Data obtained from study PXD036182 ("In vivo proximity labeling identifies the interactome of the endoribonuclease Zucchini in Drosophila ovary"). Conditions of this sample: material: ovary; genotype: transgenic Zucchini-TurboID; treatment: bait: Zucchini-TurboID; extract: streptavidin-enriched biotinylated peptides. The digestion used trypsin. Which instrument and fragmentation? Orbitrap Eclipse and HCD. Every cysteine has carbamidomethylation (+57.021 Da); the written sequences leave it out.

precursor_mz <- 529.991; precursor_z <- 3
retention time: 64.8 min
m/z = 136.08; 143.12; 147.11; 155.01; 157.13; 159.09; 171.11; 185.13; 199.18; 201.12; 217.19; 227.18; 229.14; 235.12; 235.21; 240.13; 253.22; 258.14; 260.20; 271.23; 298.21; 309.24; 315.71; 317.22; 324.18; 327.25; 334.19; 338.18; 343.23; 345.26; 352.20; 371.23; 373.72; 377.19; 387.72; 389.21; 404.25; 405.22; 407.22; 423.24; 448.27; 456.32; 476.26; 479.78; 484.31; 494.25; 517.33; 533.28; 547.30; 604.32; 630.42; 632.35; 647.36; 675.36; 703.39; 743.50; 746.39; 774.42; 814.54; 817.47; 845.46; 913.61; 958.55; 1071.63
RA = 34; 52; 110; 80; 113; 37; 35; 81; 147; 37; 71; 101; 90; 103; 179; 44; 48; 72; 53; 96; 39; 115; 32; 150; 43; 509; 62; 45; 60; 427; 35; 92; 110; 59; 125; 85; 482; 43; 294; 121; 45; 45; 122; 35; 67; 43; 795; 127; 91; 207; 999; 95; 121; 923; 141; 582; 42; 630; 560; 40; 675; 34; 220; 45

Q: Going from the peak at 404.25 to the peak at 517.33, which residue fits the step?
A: The spacing of 113.08 matches leucine or isoleucine (L/I), whose residue mass is 113.08.

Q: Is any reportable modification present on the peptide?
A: None to report.

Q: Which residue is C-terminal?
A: Lysine, written K.

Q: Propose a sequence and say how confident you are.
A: AAPHVAGAVALLISGLK (prob. 99%)

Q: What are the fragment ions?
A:
internal VA-CO: 143.12
y_1: 147.11
internal AL-CO: 157.13
internal VA: 171.11
internal AL: 185.13
internal LL-CO: 199.18
internal IS: 201.12
internal LL: 227.18
internal PH: 235.12
b_3: 240.13
internal ISG: 258.14
y_2: 260.20
internal ALL: 298.21
y_6 2+: 315.71
y_3: 317.22
internal PHV: 334.19
b_8 2+: 338.18
internal LISG: 371.23
b_4: 377.19
b_9 2+: 387.72
y_4: 404.25
internal APHV: 405.22
b_10 2+: 423.24
a_5: 448.27
b_5: 476.26
b_11 2+: 479.78
y_10-NH3 2+: 484.31
y_5: 517.33
internal PHVAGA: 533.28
b_6: 547.30
b_7: 604.32
y_6: 630.42
a_8: 647.36
b_8: 675.36
y_7: 743.50
b_9: 774.42
y_8: 814.54
a_10: 817.47
b_10: 845.46
y_9: 913.61
b_11: 958.55
b_12: 1071.63

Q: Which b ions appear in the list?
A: b3, b4, b5, b6, b7, b8, b9, b10, b11 and b12.

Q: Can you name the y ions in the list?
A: y1, y2, y3, y4, y5, y6, y7, y8 and y9.